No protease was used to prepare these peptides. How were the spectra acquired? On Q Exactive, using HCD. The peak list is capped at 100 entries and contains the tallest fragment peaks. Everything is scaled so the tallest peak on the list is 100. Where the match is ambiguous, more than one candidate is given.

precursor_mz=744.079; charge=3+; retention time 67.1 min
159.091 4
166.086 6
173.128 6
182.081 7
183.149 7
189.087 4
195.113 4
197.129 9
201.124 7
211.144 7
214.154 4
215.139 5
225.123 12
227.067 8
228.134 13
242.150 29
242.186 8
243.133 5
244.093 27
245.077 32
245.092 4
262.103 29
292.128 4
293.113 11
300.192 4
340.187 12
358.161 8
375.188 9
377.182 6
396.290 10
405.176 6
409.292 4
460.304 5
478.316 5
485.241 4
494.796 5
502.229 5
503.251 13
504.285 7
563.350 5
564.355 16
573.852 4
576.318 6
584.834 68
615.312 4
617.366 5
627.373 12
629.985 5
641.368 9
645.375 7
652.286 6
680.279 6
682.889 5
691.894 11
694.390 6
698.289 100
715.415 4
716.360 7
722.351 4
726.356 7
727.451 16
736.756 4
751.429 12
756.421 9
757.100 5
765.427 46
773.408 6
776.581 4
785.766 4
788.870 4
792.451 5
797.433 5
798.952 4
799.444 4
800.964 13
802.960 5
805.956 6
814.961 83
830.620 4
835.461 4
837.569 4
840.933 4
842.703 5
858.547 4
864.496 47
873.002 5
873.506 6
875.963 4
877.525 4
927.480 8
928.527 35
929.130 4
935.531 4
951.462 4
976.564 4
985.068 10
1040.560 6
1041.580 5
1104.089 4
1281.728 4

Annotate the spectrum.
a2 = 214.154, int(EI-CO) = 215.139, b2-NH3 = 225.123, int(VQ) = 228.134, b2 = 242.150, int(EI) = 243.133, y2-H2O = 244.093, y2-NH3 = 245.077, y2 = 262.103, int(YQ) = 292.128, y3-NH3 = 358.161, y3 = 375.188, int(QTF) = 377.182, y4-H2O = 485.241, y4 = 503.251, b10 2+ = 641.368, b11-H2O 2+ = 682.889, b11 2+ = 691.894, b12-H2O 2+ = 756.421, b12 2+ = 765.427, b13-H2O 2+ = 805.956, b13 2+ = 814.961, b14 2+ = 864.496, b7 = 877.525, b15 2+ = 928.527, b16 2+ = 985.068, b10 = 1281.728

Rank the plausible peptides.
LQKKEIHLYQTFVVQLQD (0.99)

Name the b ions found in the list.
b2, b7, b10, b11, b12, b13, b14, b15 and b16.

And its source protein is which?
Cytokine receptor common subunit gamma (IL2RG, P31785), residues 117 to 134.